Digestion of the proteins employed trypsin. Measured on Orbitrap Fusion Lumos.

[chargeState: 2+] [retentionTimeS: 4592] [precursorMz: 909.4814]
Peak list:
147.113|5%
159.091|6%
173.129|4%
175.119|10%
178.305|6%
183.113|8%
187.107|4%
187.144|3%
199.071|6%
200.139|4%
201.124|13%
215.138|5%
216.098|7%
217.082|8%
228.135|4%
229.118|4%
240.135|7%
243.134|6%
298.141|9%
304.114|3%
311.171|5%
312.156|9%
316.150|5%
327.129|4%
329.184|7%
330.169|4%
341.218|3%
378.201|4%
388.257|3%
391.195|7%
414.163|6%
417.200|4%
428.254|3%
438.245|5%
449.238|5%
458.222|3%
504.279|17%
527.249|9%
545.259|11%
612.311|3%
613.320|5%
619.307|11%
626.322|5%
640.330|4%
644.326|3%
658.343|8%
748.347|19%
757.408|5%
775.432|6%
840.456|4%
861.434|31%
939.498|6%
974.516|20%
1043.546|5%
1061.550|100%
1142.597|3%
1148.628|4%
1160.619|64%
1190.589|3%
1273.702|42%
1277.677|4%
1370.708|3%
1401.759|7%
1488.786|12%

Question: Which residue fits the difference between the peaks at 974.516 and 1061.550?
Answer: The interval measures 87.034 and matches serine (S), residue mass 87.032.

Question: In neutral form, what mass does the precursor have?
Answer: The value is 1816.948 Da, the product of (m/z − 1.00728) and 2.

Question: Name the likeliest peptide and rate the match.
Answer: LSESQLVSLLQ(+0.98)EVSER
Assignment confidence: confident

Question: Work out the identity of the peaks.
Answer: {"173.129": "a2+", "175.119": "y1+", "183.113": "b2-H2O+", "187.107": "int VS", "199.071": "int SE-H2O", "201.124": "b2+", "215.138": "int LQ(+0.98)-CO", "216.098": "int SQ", "217.082": "int SE", "229.118": "int EV", "243.134": "int LQ(+0.98)", "298.141": "int EVS-H2O", "304.114": "int SES", "311.171": "int SQL-H2O", "312.156": "b3-H2O+", "316.150": "int EVS", "329.184": "int SQL", "330.169": "b3+", "341.218": "int QLV", "391.195": "y3+", "417.200": "b4+", "428.254": "int SQLV", "458.222": "int ESQL", "527.249": "b5-H2O+", "545.259": "b5+", "619.307": "y5+", "640.330": "b6-H2O+", "658.343": "b6+", "748.347": "y6+", "757.408": "b7+", "861.434": "y7+", "974.516": "y8+", "1043.546": "y9-H2O+", "1061.550": "y9+", "1142.597": "y10-H2O+", "1160.619": "y10+", "1273.702": "y11+", "1401.759": "y12+", "1488.786": "y13+"}

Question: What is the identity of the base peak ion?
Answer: At m/z 1061.550 the ion is y9+, which denotes the last 9 residues (SLLQEVSER), charge 1+.